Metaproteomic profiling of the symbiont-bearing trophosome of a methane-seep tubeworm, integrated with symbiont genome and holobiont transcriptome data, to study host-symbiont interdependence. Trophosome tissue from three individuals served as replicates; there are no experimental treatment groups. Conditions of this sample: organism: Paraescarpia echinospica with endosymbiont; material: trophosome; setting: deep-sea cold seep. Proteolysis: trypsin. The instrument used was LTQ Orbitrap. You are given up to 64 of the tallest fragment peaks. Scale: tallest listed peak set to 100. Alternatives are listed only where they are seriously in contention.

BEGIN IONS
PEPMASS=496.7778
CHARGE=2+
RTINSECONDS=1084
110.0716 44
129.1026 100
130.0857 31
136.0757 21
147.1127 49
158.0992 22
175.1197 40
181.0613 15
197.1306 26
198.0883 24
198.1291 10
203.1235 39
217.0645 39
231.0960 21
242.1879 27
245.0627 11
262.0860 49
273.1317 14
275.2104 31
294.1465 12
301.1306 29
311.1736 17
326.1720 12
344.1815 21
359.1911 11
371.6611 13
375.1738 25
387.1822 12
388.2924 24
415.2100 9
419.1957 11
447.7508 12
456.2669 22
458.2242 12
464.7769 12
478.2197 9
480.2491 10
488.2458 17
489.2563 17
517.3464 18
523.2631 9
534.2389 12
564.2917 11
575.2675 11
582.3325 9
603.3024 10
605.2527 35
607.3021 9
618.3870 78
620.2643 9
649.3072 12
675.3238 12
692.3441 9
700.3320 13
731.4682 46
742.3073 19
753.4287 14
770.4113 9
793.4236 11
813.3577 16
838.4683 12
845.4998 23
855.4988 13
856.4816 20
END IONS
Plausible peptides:
1. M[Oxidation]NLTELKK [confident]
Calculated monoisotopic mass: 991.5372 Da
Error: +3.9 ppm
Backbone bonds with an ion: 6 of 7
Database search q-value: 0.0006
Labelled peaks: y1-18 at 129.1026, y5 at 618.3870, y1 at 147.1127, b2 at 262.0860, y6 at 731.4682, b5 at 605.2527, y2 at 275.2104, y1-17 at 130.0857, b3 at 375.1738, y3 at 388.2924, b2-64 at 198.0883, y7 at 845.4998, int LTE at 344.1815, b3-64 at 311.1736, b6-18 at 700.3320, prec-64(2+) at 464.7769, int LTE-18 at 326.1720, int NLTE at 458.2242, b2-17 at 245.0627, b7-17(2+) at 415.2100